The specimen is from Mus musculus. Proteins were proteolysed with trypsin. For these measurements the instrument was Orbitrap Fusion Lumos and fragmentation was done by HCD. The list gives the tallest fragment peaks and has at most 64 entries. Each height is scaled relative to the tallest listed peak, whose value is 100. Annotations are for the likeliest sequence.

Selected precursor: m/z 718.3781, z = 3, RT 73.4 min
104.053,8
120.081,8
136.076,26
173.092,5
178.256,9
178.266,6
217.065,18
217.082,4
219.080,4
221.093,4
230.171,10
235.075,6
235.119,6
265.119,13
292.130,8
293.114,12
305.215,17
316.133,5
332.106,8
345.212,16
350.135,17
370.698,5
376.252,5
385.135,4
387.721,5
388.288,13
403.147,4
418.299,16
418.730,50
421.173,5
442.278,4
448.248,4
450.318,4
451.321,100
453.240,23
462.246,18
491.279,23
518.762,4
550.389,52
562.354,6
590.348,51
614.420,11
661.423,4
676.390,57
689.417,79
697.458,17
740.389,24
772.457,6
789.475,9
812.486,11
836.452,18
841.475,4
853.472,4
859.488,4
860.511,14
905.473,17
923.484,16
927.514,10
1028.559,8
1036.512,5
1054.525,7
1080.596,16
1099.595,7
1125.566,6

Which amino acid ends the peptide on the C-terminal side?
The residue is lysine (K).

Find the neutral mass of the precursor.
2152.112 Da, obtained as 3 × (m/z − 1.00728).

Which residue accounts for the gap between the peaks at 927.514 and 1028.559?
The spacing of 101.045 matches threonine (T), whose residue mass is 101.048.

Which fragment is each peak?
451.32 (y1) | 550.39 (y2) | 697.46 (y3) | 812.49 (y4) | 927.51 (y5) | 1028.56 (y6) | 1099.60 (y7) | 376.25 (b1) | 491.28 (b2) | 590.35 (b3) | 689.42 (b4) | 836.45 (b5) | 923.48 (b6) | 1054.53 (b7) | 1125.57 (b8) | 772.46 (b5-CH4SO) | 859.49 (b6-CH4SO) | 905.47 (b6-H2O) | 1036.51 (b7-H2O) | 562.35 (a3) | 661.42 (a4) | 173.09 (internal AT) | 217.07 (internal M(ox)S-H2O) | 217.08 (internal TD) | 219.08 (internal SM) | 235.08 (internal M(ox)S) | 403.15 (internal ATDD) | 104.05 (imm M) | 120.08 (imm F) | 305.22 (tag ion)

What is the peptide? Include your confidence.
(tmtpro)-ADVVM(ox)SMATDDFVK(tmtpro) (very high, 99%)

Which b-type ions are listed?
b1, b2, b3, b4, b5, b6, b7 and b8.

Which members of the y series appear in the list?
y1, y2, y3, y4, y5, y6 and y7.